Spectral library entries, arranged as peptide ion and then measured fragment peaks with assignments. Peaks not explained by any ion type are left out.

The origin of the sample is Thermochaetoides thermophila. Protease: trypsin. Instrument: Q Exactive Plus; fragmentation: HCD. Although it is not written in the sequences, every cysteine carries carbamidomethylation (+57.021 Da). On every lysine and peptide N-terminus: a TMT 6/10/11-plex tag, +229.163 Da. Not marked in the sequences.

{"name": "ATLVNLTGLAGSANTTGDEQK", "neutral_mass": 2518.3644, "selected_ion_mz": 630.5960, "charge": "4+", "peakList": [[1192.600,0.03,"y9"],[1121.562,0.06,"y8"],[1112.687,0.03,"b9"],[1104.543,0.03,"y8-NH3"],[1007.520,0.12,"y7"],[999.603,0.26,"b8"],[982.583,0.03,"b8-NH3"],[981.592,0.04,"b8-H2O"],[942.581,0.06,"b7"],[906.472,0.27,"y6"],[888.461,0.03,"y6-H2O"],[841.534,0.18,"b6"],[813.539,0.03,"a6"],[805.424,0.52,"y5"],[788.404,0.03,"y5-NH3"],[748.403,0.15,"y4"],[728.449,1.00,"b5"],[700.454,0.03,"a5"],[633.376,0.23,"y3"],[615.364,0.08,"y3-H2O"],[614.407,0.44,"b4"],[515.338,0.37,"b3"],[504.333,0.37,"y2"],[487.307,0.08,"y2-NH3"],[402.254,0.06,"b2"],[376.275,0.49,"y1"],[330.140,0.03,"int(GSAN)"],[287.134,0.03,"int(ANT)"],[272.159,0.03,"int(LTG)"],[269.124,0.04,"int(ANT-H2O)"],[244.156,0.03,"y2-NH3^2+"],[230.170,0.09,"tag ion"],[228.134,0.03,"int(NL)"],[216.097,0.07,"int(NT)"],[214.118,0.04,"int(VN)"],[200.139,0.03,"int(NL-CO)"],[198.087,0.06,"int(NT-H2O)"],[186.087,0.03,"int(AN)"],[171.112,0.04,"int(GL)"],[159.076,0.03,"int(TG)"],[143.118,0.03,"int(GL-CO)"]]}
ID confidence: 99%

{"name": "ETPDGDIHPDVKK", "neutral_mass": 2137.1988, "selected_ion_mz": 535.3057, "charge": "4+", "peakList": [[957.471,0.21,"b7"],[929.473,0.02,"a7"],[844.387,0.46,"b6"],[729.361,0.02,"b5"],[672.338,0.07,"b4"],[591.373,0.06,"y6^2+"],[560.321,0.01,"y11^3+"],[547.766,0.05,"b8^2+"],[530.802,0.01,"prec-H2O^4+"],[522.843,1.00,"y5^2+"],[489.628,0.02,"y9^3+"],[474.317,0.05,"y4^2+"],[460.259,0.06,"b2"],[432.279,0.03,"y7^3+"],[416.804,0.11,"y3^2+"],[394.584,0.07,"y6^3+"],[385.135,0.01,"int(PDGD)"],[376.275,0.05,"y1"],[367.270,0.01,"y2^2+"],[359.212,0.03,"b1"],[348.898,0.03,"y5^3+"],[251.149,0.05,"int(IH)"],[230.170,0.06,"tag ion"],[223.155,0.02,"int(IH-CO)"],[110.071,0.28,"immonium H"]]}
ID confidence: 99%

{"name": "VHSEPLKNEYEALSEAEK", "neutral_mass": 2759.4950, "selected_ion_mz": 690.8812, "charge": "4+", "peakList": [[1019.552,0.11,"b14-H2O^2+"],[985.044,0.26,"b13^2+"],[928.501,0.99,"b12^2+"],[905.512,0.13,"y6"],[892.982,0.76,"b11^2+"],[828.462,0.25,"b10^2+"],[792.429,0.90,"y5"],[774.416,0.11,"y5-H2O"],[746.929,0.42,"b9^2+"],[705.397,0.47,"y4"],[687.389,0.10,"y4-H2O"],[682.366,0.38,"b4"],[625.387,0.29,"b7^2+"],[619.336,0.35,"b12^3+"],[595.656,0.67,"b11^3+"],[576.354,1.00,"y3"],[552.642,0.23,"b10^3+"],[505.317,0.74,"y2"],[498.288,0.46,"b9^3+"],[466.296,0.14,"b2"],[390.215,0.14,"b5^2+"],[376.275,0.73,"y1"],[341.688,0.24,"b4^2+"],[332.684,0.11,"b4-H2O^2+"],[329.238,0.11,"b1"],[230.170,0.42,"tag ion"],[217.081,0.15,"int(SE)"],[136.075,0.12,"immonium Y"]]}
ID confidence: 99%